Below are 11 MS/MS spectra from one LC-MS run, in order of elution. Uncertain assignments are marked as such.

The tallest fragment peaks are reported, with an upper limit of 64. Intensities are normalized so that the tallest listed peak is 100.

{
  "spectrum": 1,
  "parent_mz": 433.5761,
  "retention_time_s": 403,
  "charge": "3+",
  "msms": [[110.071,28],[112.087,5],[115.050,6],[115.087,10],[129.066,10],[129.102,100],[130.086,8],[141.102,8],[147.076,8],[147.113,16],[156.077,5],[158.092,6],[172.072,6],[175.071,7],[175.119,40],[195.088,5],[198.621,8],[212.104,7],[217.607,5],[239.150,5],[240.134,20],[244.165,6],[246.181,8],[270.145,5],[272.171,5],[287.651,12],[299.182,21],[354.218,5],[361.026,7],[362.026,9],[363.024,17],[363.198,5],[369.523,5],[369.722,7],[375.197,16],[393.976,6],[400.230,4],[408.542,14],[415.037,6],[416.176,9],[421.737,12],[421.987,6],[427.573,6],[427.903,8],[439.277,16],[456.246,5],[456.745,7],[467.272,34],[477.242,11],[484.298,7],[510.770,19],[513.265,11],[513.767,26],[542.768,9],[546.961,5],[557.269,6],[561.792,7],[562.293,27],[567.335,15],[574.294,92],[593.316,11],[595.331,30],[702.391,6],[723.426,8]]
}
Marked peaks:
m/z 112.087: imm. R-17
m/z 158.092: y1-17
m/z 175.119: y1
m/z 198.621: b4^2
m/z 240.134: internal-AAP
m/z 287.651: y5^2
m/z 299.182: b3
m/z 363.198: y3
m/z 439.277: a5
m/z 467.272: b5
m/z 477.242: y4
m/z 557.269: y5-17
m/z 562.293: y11-17^2
m/z 567.335: a6
m/z 574.294: y5
m/z 595.331: b6
m/z 702.391: y6
m/z 723.426: b7
ID: RAAPAQKPNSTR picked at isotope +2
Match confidence: very high
Modified residues: none
Intensity explained: 42%

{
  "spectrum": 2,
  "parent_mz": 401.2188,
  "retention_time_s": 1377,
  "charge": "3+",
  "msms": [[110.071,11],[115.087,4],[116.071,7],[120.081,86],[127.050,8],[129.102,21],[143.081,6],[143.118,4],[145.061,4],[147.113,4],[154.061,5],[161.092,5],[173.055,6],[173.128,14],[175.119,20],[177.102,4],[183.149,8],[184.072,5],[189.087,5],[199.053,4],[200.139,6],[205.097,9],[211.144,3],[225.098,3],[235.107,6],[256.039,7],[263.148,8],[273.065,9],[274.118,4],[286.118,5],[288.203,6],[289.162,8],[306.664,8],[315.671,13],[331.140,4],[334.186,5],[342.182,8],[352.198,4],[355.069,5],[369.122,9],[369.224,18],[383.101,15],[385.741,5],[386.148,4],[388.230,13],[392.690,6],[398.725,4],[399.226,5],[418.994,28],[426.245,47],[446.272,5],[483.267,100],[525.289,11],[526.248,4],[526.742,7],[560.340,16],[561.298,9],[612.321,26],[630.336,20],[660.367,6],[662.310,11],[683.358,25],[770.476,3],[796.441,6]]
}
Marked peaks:
m/z 129.102: y1-18
m/z 147.113: y1
m/z 161.092: a2
m/z 189.087: b2
m/z 385.741: y7^2
m/z 560.340: y5
m/z 770.476: y7
ID: STQDPIN(deam)GLKK
Match confidence: very low

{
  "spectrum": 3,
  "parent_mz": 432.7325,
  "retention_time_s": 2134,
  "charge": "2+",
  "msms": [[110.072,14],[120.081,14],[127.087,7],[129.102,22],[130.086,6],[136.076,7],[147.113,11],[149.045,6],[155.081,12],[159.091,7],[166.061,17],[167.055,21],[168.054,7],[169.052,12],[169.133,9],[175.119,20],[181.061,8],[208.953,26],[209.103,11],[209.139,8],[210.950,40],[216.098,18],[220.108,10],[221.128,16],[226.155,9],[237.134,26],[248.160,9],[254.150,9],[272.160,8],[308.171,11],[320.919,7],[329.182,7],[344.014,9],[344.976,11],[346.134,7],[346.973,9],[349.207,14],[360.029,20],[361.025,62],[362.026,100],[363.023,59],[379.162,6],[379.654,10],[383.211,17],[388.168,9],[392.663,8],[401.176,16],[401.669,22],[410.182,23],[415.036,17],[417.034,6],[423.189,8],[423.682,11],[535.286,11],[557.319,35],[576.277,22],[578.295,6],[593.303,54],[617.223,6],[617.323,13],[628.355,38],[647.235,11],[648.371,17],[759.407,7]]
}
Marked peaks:
m/z 129.102: y1-18
m/z 130.086: y1-17
m/z 147.113: y1
m/z 159.091: imm. W
m/z 216.098: b2
m/z 248.160: y2
m/z 329.182: b3
m/z 349.207: y3
m/z 535.286: y4
m/z 648.371: y5
m/z 759.407: y6-17
ID: SQLWTTK picked at isotope +1
Match confidence: low
Runners-up: SQIWTTK picked at isotope +1 - low
Leucine and isoleucine cannot be told apart here.

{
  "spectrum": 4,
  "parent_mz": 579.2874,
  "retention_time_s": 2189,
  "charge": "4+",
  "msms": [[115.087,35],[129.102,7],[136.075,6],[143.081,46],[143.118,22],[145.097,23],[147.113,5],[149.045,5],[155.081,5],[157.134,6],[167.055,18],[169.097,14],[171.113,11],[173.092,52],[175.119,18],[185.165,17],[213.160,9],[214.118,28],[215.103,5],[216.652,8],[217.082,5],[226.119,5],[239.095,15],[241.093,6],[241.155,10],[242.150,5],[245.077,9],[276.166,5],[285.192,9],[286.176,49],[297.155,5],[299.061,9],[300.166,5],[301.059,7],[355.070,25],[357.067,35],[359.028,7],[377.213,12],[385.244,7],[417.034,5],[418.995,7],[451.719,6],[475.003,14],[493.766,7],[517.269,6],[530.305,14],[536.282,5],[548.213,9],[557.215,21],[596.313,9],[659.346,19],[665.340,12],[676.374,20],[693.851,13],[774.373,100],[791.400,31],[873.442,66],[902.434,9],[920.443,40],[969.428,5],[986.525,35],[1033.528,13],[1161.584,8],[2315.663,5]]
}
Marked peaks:
m/z 115.087: a2
m/z 143.081: b2
m/z 143.118: internal-AV-28
m/z 155.081: internal-GP
m/z 169.097: internal-PA
m/z 171.113: internal-AV
m/z 175.119: y1
m/z 214.118: b3
m/z 215.103: internal-VD
m/z 217.082: internal-DE-28
m/z 226.119: internal-GPA
m/z 242.150: internal-AAV
m/z 245.077: internal-DE
m/z 276.166: y2
m/z 297.155: internal-PAGA
m/z 300.166: internal-K(gg)G
m/z 377.213: y3
m/z 451.719: y7-18^2
m/z 517.269: y8^2
m/z 659.346: y5-17
m/z 665.340: y12^2
m/z 676.374: y5
m/z 693.851: y13^2
m/z 774.373: y6-17
m/z 791.400: y6
m/z 902.434: y7-18
m/z 920.443: y7
m/z 1033.528: y8
m/z 1161.584: y10
ID: AAAVDEEK(gg)GPAGAIEDGK(gg)TTR
Match confidence: high
Modified residues: a diglycine remnant of ubiquitin on K8 and a diglycine remnant of ubiquitin on K18
Intensity explained: 49%

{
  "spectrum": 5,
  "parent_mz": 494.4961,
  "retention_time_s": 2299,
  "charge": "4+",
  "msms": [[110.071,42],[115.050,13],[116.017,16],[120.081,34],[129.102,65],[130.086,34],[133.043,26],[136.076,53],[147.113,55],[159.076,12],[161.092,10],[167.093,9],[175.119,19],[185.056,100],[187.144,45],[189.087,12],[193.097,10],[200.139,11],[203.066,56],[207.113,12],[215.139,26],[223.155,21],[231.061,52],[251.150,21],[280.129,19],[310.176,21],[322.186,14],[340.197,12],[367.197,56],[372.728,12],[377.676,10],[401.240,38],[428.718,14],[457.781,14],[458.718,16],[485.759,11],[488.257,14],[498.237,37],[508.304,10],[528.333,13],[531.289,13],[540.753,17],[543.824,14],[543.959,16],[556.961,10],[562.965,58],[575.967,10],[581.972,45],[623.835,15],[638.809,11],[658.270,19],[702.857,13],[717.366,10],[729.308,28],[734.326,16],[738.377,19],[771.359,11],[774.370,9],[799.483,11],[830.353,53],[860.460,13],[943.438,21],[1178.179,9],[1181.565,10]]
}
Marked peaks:
m/z 110.071: imm. H
m/z 129.102: y1-18
m/z 130.086: y1-17
m/z 133.043: imm. C(cam)
m/z 136.076: imm. Y
m/z 147.113: y1
m/z 187.144: internal-LT-28
m/z 203.066: a2
m/z 215.139: internal-LT
m/z 223.155: internal-HL-28
m/z 231.061: b2
m/z 251.150: internal-HL
m/z 310.176: y2
m/z 340.197: internal-PK(gg)
m/z 367.197: y3
m/z 498.237: y4
m/z 540.753: y9^2
m/z 581.972: y14^3
m/z 638.809: y11^2
m/z 658.270: y5
m/z 702.857: y12^2
m/z 729.308: y6
m/z 830.353: y7
m/z 943.438: y8
ID: DDPK(gg)KPVHLTAC(cam)MGYK picked at isotope +1
Match confidence: high
Runners-up: DDPKK(gg)PVHLTAC(cam)MGYK picked at isotope +1 - very low
The fragments leave the site open.
Modified residues: a diglycine remnant of ubiquitin on K4 and carbamidomethylation on C12
Intensity explained: 55%

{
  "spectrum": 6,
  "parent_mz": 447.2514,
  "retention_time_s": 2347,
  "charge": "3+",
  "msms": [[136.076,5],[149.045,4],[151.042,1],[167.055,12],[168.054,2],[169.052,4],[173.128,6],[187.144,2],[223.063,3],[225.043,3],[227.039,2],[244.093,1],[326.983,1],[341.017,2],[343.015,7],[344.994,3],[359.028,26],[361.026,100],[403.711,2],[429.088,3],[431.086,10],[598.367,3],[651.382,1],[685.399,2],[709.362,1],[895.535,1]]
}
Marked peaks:
m/z 173.128: a2
m/z 598.367: y5
m/z 685.399: y6
m/z 895.535: y8
ID: SLQDPLSPTKPR picked at isotope +1
Match confidence: moderate

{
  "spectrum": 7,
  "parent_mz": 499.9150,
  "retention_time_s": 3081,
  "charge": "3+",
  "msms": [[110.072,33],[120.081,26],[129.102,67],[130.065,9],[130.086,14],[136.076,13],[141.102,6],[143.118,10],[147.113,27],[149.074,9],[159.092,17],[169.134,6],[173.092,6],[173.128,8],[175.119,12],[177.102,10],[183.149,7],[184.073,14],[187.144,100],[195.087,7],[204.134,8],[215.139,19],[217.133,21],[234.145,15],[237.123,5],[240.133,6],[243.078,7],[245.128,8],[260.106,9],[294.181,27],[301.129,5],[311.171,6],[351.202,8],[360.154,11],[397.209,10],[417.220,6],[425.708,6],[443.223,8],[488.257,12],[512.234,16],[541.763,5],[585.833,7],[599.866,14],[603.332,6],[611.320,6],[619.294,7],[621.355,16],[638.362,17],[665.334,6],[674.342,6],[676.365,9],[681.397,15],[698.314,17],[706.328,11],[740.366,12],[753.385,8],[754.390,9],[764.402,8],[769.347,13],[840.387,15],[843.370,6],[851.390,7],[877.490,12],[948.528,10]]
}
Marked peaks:
m/z 129.102: y1-18
m/z 130.086: y1-17
m/z 136.076: imm. Y
m/z 147.113: y1
m/z 159.092: imm. W
m/z 187.144: a2
m/z 215.139: b2
m/z 234.145: y2
m/z 397.209: y3
m/z 443.223: internal-AEK(gg)
m/z 512.234: y4
m/z 541.763: y8^2
m/z 698.314: y5
m/z 769.347: y6
m/z 840.387: y7
ID: TLAEK(gg)AAWDYSK picked at isotope +1
Match confidence: high
Modified residues: a diglycine remnant of ubiquitin on K5
Intensity explained: 41%

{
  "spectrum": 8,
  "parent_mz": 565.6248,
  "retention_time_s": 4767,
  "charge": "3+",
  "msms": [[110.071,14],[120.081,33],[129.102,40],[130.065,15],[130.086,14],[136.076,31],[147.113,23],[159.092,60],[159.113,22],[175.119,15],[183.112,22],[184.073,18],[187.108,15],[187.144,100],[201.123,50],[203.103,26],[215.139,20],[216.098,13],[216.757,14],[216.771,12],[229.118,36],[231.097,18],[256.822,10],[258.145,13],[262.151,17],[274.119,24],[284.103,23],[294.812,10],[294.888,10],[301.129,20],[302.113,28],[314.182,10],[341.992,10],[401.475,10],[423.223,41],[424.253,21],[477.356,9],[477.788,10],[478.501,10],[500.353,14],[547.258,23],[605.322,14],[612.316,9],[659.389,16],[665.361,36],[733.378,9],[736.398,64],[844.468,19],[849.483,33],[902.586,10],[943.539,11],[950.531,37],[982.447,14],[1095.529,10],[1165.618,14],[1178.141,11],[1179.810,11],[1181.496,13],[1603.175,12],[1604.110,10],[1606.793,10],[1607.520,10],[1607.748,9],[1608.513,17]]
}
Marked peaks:
m/z 120.081: imm. F
m/z 129.102: y1-18
m/z 130.086: y1-17
m/z 147.113: y1
m/z 159.092: imm. W
m/z 201.123: a2
m/z 229.118: b2
m/z 258.145: y2-18
m/z 423.223: y3
m/z 665.361: y4
m/z 733.378: y11^2
m/z 736.398: y5
m/z 849.483: y6
m/z 950.531: y7
m/z 1165.618: y9
ID: IDWNSQTLAK(gg)FEK picked at isotope +1
Match confidence: very high
Modified residues: a diglycine remnant of ubiquitin on K10
Intensity explained: 38%

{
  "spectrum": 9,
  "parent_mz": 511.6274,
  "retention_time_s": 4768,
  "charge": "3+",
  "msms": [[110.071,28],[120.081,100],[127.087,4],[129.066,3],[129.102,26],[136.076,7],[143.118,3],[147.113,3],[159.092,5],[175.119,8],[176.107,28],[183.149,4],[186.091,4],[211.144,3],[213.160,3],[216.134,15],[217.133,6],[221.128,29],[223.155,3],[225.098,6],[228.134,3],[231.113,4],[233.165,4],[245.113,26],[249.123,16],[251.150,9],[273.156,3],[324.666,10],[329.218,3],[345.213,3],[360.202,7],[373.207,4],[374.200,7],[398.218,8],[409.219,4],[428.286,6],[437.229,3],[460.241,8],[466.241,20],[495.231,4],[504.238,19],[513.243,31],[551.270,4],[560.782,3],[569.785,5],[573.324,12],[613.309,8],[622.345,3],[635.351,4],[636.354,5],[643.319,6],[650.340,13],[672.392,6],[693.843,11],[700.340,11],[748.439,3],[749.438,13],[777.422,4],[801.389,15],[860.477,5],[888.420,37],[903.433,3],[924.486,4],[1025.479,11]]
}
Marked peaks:
m/z 110.071: imm. H
m/z 159.092: imm. W
m/z 245.113: y2
m/z 373.207: y3
m/z 374.200: b6^2
m/z 437.229: b3
m/z 460.241: y4
m/z 551.270: b4
m/z 573.324: y5
m/z 622.345: a5
m/z 650.340: b5
m/z 672.392: y6
m/z 860.477: b7
ID: WLHNVPLVLSKPE picked at isotope +1
Match confidence: very high
Modified residues: none
Intensity explained: 18%

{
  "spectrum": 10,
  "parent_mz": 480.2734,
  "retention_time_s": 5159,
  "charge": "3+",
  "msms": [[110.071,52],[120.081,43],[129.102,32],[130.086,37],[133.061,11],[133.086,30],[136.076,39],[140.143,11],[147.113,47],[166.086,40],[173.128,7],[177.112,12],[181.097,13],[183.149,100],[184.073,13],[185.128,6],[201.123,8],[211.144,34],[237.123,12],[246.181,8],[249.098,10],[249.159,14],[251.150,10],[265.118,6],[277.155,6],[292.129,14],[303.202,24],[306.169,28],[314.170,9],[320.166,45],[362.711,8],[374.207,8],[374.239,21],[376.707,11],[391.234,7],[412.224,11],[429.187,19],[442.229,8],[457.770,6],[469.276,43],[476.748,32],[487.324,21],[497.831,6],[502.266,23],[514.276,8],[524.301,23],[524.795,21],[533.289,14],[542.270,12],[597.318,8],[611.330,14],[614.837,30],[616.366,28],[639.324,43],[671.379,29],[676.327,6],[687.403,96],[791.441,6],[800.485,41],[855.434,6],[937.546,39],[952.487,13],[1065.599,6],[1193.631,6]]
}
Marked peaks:
m/z 110.071: imm. H
m/z 129.102: y1-18
m/z 130.086: y1-17
m/z 136.076: imm. Y
m/z 147.113: y1
m/z 183.149: a2
m/z 185.128: internal-LA
m/z 211.144: b2
m/z 246.181: y2
m/z 249.159: internal-LY-28
m/z 251.150: internal-HL
m/z 277.155: internal-LY
m/z 292.129: internal-YQ
m/z 303.202: y3
m/z 314.170: internal-LAE
m/z 320.166: b5^2
m/z 374.207: b3
m/z 374.239: y4
m/z 376.707: b6^2
m/z 412.224: b7^2
m/z 429.187: internal-YQH
m/z 469.276: y9^2
m/z 476.748: b8^2
m/z 487.324: y5
m/z 502.266: b4
m/z 524.301: y10-18^2
m/z 524.795: y10-17^2
m/z 533.289: b9^2
m/z 542.270: internal-LYQH
m/z 597.318: b11^2
m/z 611.330: a5
m/z 614.837: y11^2
m/z 616.366: y6
m/z 639.324: b5
m/z 671.379: y12^2
m/z 687.403: y7
m/z 800.485: y8
m/z 937.546: y9
m/z 952.487: b8
m/z 1065.599: y10
m/z 1193.631: b11
ID: PLYQHLAELAGVK
Match confidence: very high
Modified residues: none
Intensity explained: 78%

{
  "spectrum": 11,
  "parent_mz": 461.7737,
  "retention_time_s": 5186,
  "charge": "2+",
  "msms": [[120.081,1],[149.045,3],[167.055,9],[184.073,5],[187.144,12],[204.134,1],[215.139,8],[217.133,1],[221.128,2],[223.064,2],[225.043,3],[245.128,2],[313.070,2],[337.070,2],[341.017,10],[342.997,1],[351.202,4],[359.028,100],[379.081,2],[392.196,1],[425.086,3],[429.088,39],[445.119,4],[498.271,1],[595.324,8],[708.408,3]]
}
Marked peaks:
m/z 120.081: imm. F
m/z 187.144: a2
m/z 204.134: y2
m/z 215.139: b2
m/z 351.202: y3
m/z 498.271: y4
m/z 595.324: y5
m/z 708.408: y6
ID: TLIPFFGK
Match confidence: high
Modified residues: none
Intensity explained: 17%

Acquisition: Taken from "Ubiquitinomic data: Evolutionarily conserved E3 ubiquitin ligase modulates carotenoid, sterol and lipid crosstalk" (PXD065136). Sample origin: Phaffia rhodozyma. Experimental condition: strain: CBS 6938; material: cells; time: 12 h culture; extract: K-ε-GG ubiquitin remnant peptide enrichment. The digest was prepared with trypsin. Instrument = Q Exactive HF-X; fragmentation = HCD.